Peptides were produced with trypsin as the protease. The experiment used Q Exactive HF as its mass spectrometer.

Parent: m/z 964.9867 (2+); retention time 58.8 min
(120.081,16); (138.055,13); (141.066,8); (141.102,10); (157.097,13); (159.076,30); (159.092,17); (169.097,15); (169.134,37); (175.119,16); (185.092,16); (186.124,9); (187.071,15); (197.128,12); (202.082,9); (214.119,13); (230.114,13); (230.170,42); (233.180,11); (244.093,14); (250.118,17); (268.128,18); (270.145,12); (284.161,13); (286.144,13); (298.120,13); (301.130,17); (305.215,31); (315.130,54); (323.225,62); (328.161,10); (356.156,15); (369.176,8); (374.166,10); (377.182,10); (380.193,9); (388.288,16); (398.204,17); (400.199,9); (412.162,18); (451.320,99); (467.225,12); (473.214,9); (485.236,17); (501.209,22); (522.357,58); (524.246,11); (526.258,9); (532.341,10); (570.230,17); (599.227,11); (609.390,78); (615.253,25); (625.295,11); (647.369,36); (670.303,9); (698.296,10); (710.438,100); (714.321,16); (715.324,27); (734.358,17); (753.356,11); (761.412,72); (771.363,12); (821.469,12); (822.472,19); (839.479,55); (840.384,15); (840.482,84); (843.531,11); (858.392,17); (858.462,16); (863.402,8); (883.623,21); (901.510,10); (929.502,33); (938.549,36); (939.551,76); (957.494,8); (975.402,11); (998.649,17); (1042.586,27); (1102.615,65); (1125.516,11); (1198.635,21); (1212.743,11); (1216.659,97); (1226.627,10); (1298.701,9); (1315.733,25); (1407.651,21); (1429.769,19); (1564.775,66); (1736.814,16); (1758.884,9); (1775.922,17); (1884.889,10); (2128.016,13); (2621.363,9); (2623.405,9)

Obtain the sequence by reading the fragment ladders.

Precursor m/z 964.9867, charge 2+, neutral mass 1927.959 Da.

y ladder as read from the C-terminus, with water plus a proton (19.018) as the base:
y1 451.320: +432.302 = K(+304.21)
y2 522.357: +71.037 = A
y3 609.390: +87.033 = S
y4 710.438: +101.048 = T
y5 839.479: +129.041 = E
y6 938.549: +99.070 = V
How far from the last y ion to MH+? 990.42 = residues not identified by this step

b series read N-terminus first; origin at a proton (1.007):
b? 187.071: +186.064 = a gap that fits W, or A + D, or E + G (order open)
b? 315.130: +128.059 = Q
b? 501.209: +186.079 = W
b? 615.253: +114.044 = N
b? 714.321: +99.068 = V

b 714.321 plus y 938.549 differs from the neutral mass plus two protons by 277.10 = a gap that fits N + Y (order open)

Combined: [186.064 Da]QWNV[277.10 Da]VETSAK[TMTpro]. These steps give only the mass of each gap.

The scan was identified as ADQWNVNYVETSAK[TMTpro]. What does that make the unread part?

186.064 = AD (calculated 186.064)
277.10 = NY (calculated 277.106)
Calculated mass 1927.960 Da; observed 1927.959 Da.

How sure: 99%
Fragment assignments:
| m/z | ion |
|---|---|
| 710.438 | y4 |
| 451.320 | y1 |
| 609.390 | y3 |
| 522.357 | y2 |
| 839.479 | y5 |
| 315.130 | b3 |
| 938.549 | y6 |
| 305.215 | intact tag |
| 159.076 | a2 |
| 615.253 | b5 |
| 501.209 | b4 |
| 1198.635 | y8-NH3 |
| 159.092 | imm. W |
| 714.321 | b6 |
| 187.071 | b2 |
| 821.469 | y5-H2O |
| 377.182 | internal-VNY |
| 328.161 | internal-NVN |
| 400.199 | internal-WNV |
| 473.214 | a4 |